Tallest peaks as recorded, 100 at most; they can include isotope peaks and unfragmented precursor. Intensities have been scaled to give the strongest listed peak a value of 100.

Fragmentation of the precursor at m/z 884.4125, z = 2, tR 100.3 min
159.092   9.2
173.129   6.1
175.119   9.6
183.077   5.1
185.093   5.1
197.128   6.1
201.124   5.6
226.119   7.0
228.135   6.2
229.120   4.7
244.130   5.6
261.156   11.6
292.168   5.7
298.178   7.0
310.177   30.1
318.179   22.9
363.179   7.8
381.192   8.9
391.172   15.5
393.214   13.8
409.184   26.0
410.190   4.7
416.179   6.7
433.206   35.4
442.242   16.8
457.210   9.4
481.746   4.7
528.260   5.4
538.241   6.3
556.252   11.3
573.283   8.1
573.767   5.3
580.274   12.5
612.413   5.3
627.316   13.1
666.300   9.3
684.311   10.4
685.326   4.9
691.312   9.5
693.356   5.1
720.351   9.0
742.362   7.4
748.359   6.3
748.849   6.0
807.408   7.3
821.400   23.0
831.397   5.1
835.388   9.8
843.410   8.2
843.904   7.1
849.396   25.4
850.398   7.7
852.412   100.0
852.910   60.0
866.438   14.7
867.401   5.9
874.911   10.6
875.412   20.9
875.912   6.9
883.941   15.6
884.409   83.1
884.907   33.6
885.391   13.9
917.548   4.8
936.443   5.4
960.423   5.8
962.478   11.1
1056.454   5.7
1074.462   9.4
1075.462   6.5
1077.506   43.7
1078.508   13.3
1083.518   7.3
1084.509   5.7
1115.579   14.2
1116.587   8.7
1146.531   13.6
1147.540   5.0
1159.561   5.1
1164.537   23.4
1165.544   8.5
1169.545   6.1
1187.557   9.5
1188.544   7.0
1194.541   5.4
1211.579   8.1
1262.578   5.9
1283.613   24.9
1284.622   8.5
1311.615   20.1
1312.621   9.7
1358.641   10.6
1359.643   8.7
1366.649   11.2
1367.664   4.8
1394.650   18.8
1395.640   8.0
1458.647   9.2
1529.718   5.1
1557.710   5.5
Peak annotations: 310.177 -> y2+ +YK; 457.210 -> y3+ +M[+15.9949]; 691.312 -> y5+ +SF; 442.242 -> b3+ +[+57.0215]-RLD; 573.283 -> b4+ +M; 720.351 -> b5+ +F; 849.396 -> b6+ +E; 962.478 -> b7+ +L; 481.746 -> b7++; 1077.506 -> b8+ +D; 1164.537 -> b9+ +S; 1311.615 -> b10+ +F; 1458.647 -> b11+ +M[+15.9949]; 292.168 -> y2-H2O+; 393.214 -> y3-CH4SO+; 627.316 -> y5-CH4SO+; 1262.578 -> y10-CH4SO+; 556.252 -> b4-NH3+; 1146.531 -> b9-H2O+; 573.767 -> b9-H2O++; 1394.650 -> b11-CH4SO+; 1557.710 -> b12-CH4SO+; 821.400 -> a6+; 1283.613 -> a10+; 852.412 -> prec-CH4SO++; 875.412 -> prec-H2O++; 884.409 -> prec++; 850.398 -> b6+ 13C; 852.910 -> prec-CH4SO++ 13C; 875.912 -> prec-H2O++ 13C; 884.907 -> prec++ 13C; 1078.508 -> b8+ 13C; 1147.540 -> b9-H2O+ 13C; 1165.544 -> b9+ 13C; 1284.622 -> a10+ 13C; 1312.621 -> b10+ 13C
Top hit: [+57.0215]-RLDMFELDSFM[+15.9949]YK, long shot, 35%; else RLD[+57.0215]MFELDSFM[+15.9949]YK, long shot, 25%
Too few site-determining ions to place the modification firmly.
Precursor neutral mass: 1766.810 Da

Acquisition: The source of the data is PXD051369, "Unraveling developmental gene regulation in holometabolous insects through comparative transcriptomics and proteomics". Organism of origin: Bombyx mori. The sample: material: whole animal; time: pupa, day 3 post-pupation; stage: pupa. The peptides result from digestion with trypsin. The peptide ions were fragmented by HCD; the mass spectrometer was Orbitrap Exploris 480.